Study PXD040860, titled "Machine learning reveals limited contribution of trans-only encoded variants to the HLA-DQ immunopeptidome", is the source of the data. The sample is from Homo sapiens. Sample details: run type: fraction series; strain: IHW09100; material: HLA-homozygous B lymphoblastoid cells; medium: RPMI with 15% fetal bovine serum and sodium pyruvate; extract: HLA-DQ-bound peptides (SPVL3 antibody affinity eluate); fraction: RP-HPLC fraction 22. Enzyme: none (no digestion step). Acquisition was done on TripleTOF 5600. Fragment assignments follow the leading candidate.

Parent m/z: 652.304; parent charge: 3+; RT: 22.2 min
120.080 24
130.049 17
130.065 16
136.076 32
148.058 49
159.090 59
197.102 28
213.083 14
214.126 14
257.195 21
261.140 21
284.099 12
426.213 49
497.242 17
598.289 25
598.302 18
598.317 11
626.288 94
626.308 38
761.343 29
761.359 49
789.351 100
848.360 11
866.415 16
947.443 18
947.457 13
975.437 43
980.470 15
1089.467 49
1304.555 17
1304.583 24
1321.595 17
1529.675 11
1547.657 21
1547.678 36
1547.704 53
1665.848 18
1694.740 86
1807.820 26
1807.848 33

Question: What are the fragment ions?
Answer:
mz,ion
148.06,y1 +E
261.14,y2 +L
866.42,y7
980.47,y8 +N
1529.68,y12
214.13,b2 +GR
426.21,b4 +PD
497.24,b5 +A
626.29,b6 +E
789.35,b7 +Y
975.44,b8 +W
1089.47,b9 +N
1304.56,b11 +SQ
1547.68,b13 +KD
1694.74,b14 +F
1807.85,b15 +L
130.05,y1-H2O
761.36,y6-H2O
197.10,b2-NH3
598.29,a6
947.44,a8
213.08,PD internal
120.08,imm. F
136.08,imm. Y
159.09,imm. W

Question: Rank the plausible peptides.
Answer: GRPDAEYWNSQKDFLE - high, 99%